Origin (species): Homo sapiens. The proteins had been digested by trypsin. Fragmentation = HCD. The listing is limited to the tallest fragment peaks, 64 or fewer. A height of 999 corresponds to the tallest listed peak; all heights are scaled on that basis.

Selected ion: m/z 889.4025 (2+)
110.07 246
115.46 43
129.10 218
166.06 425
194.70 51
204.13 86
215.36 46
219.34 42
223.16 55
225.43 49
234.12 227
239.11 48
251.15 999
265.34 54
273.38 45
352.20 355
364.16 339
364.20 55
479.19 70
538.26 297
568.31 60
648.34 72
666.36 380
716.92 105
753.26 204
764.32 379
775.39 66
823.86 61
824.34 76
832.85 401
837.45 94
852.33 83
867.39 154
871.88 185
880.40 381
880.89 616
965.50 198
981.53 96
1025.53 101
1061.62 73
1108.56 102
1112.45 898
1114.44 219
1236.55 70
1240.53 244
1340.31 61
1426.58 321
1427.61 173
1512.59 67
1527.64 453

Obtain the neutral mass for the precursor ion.
M = (m/z − 1.00728) × 2 = 1776.790 Da.

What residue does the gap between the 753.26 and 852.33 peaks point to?
That is a gap of 99.07, so it matches valine (V) (residue mass 99.07).

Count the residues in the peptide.
The peptide is 15 residues long.

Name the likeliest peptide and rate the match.
IHTGEKPYVC(+57.02)NDC(+57.02)GK
Estimated confidence: 0.99

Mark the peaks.
y2: 204.13
y3: 364.16
y4: 479.19
y6: 753.26
y7: 852.33
y9: 1112.45
y10: 1240.53
y12: 1426.58
y13: 1527.64
y13^2+: 764.32
y14^2+: 832.85
b2: 251.15
b3: 352.20
b5: 538.26
b6: 666.36
b9: 1025.53
y1-H2O: 129.10
y14-H2O^2+: 823.86
y14-NH3^2+: 824.34
b6-H2O: 648.34
a2: 223.16
precursor-H2O^2+: 880.40
precursor-NH3^2+: 880.89
internal HT: 239.11
immonium H: 110.07

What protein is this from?
Zinc finger protein 7 (ZNF7, P17097), residues 490 to 504.